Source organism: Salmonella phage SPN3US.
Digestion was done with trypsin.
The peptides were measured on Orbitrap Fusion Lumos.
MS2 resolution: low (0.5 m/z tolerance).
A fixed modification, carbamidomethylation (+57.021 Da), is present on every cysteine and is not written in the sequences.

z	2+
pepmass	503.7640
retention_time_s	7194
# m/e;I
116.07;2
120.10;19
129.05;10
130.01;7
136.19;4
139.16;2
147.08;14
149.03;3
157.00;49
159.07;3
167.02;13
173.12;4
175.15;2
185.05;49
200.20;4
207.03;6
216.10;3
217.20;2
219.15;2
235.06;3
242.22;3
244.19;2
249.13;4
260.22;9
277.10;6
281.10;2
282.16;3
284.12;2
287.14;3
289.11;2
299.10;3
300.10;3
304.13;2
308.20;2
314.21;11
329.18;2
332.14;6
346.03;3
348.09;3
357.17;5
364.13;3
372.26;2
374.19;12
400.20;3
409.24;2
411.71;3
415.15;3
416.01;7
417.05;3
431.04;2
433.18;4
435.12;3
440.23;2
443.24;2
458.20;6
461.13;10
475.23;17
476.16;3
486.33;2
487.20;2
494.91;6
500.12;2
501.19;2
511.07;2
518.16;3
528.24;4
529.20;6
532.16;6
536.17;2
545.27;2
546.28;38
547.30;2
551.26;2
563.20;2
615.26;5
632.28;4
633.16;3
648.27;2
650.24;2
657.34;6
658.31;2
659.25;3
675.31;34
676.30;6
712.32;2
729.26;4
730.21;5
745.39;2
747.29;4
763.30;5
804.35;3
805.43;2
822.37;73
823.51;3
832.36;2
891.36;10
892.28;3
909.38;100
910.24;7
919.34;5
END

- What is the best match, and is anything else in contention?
  PSFEATNLK - 0.99

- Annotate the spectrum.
  147.08: y1 | 260.22: y2 | 374.19: y3 | 475.23: y4 | 546.28: y5 | 675.31: y6 | 822.37: y7 | 909.38: y8 | 185.05: b2 | 332.14: b3 | 461.13: b4 | 532.16: b5 | 747.29: b7 | 129.05: y1-H2O | 357.17: y3-NH3 | 458.20: y4-NH3 | 528.24: y5-H2O | 529.20: y5-NH3 | 657.34: y6-H2O | 804.35: y7-H2O | 891.36: y8-H2O | 167.02: b2-H2O | 314.21: b3-H2O | 615.26: b6-H2O | 729.26: b7-H2O | 730.21: b7-NH3 | 157.00: a2 | 304.13: a3 | 120.10: imm. F | 476.16: y4 iso1 | 547.30: y5 iso1 | 676.30: y6 iso1 | 823.51: y7 iso1 | 892.28: y8-H2O iso1 | 910.24: y8 iso1